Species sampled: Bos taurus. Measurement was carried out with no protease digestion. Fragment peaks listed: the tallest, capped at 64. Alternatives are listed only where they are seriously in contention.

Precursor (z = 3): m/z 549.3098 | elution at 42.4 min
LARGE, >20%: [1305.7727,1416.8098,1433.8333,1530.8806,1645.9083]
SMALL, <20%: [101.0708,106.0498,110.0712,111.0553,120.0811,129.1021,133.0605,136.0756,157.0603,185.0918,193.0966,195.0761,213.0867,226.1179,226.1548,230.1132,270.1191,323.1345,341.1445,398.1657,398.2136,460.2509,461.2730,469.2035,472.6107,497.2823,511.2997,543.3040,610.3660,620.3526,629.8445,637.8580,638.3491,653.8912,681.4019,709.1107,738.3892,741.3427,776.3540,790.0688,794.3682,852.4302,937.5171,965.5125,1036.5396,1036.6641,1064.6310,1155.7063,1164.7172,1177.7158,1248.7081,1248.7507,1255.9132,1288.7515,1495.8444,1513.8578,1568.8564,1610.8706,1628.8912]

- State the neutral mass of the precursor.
  It comes to 1644.908 Da, via (m/z − 1.00728) × 3.

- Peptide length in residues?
  15 amino acid residues.

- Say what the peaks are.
  y1 +N 133.0605
y2 +H 270.1191
y3 +K 398.2136
y4 +V 497.2823
y5 +I 610.3660
y6 +A 681.4019
y9 +RNI 1064.6310
y10 +L 1177.7158
y11 +A 1248.7507
y12 +G 1305.7727
y13 +Q 1433.8333
y14 +P 1530.8806
b2 +DP 213.0867
b3 +Q 341.1445
b4 +G 398.1657
b5 +A 469.2035
b7 +LR 738.3892
b8 +N 852.4302
b9 +I 965.5125
b12 +AIV 1248.7081
b14 +KH 1513.8578
y12-NH3 1288.7515
y13-NH3 1416.8098
b2-H2O 195.0761
b3-H2O 323.1345
b14-H2O 1495.8444
a2 185.0918
a9 937.5171
parent-H2O+++ 543.3040
parent 1645.9083
internal PQ 226.1179
Imm-Q 101.0708
Imm-H 110.0712

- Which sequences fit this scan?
  DPQGALRNIAIVKHN
Conf.: 99%